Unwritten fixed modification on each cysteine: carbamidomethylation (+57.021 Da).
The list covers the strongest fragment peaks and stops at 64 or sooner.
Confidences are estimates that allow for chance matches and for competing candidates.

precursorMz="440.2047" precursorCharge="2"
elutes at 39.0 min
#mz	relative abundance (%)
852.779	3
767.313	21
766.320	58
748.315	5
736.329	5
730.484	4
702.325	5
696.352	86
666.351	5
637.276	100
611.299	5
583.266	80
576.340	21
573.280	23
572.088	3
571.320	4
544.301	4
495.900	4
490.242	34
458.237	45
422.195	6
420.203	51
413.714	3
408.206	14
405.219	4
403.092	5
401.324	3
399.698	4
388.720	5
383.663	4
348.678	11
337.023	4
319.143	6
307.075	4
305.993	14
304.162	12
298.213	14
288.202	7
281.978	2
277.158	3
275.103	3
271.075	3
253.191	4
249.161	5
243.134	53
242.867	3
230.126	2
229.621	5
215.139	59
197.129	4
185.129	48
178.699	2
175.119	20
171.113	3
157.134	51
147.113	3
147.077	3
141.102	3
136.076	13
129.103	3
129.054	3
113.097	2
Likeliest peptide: LEM(+15.99)WER 99%
Modifications: oxidation on M3
Formula: C38H58N10O12S
Share of listed intensity explained: 40%
Backbone bonds with an ion: 5 of 5
Source protein: Exosome complex component 10 (EXOSC10, Q01780)
Location: 453-458
Protein's organism: Homo sapiens
Residues the ladder does not order: none
Assignments: y(1) 175.119 | a(2) 215.139 | b(2) 243.134 | y(2) 304.162 | y(4)^2+ 319.143 | y(5)^2+ 383.663 | parent-64^2+ 408.206 | y(3) 490.242 | y(4)-64 573.280 | y(4) 637.276 | y(5)-64 702.325 | y(5)-18 748.315 | y(5) 766.320

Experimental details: The sample was prepared from Homo sapiens. Digestion enzyme: trypsin. MS/MS fragmentation: HCD.